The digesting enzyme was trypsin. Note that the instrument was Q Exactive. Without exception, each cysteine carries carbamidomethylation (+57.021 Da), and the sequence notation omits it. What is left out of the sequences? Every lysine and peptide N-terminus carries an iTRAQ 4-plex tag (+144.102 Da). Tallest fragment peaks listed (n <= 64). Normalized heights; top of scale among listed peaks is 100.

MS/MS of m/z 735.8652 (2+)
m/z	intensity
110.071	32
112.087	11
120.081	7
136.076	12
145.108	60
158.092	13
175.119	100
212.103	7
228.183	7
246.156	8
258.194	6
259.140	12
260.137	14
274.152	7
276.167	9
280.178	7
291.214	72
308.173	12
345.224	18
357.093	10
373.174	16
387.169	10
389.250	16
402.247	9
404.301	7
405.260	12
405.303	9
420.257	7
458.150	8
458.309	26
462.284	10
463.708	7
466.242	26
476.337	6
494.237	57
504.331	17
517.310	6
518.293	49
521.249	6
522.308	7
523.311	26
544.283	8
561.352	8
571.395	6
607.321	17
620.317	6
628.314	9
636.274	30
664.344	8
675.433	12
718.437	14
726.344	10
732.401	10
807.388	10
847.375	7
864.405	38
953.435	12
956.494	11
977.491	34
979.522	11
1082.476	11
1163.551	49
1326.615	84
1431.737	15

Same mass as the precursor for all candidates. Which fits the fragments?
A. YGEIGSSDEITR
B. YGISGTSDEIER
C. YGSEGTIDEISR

Choose A, YGEIGSSDEITR. Matched b and y ions stand at 14 for A, 3 for B and 4 for C.

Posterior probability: 0.99
What each peak is: 112.087 (imm(R-NH3)), 136.076 (imm(Y)), 145.108 (cleaved tag), 158.092 (y1-NH3), 175.119 (y1), 259.140 (y2-NH3), 276.167 (y2), 280.178 (a1), 308.173 (b1), 389.250 (y3), 466.242 (a3), 494.237 (b3), 518.293 (y4), 607.321 (b4), 664.344 (b5), 807.388 (y7), 847.375 (y8-NH3), 864.405 (y8), 953.435 (b8), 977.491 (y9), 1082.476 (b9), 1163.551 (y11)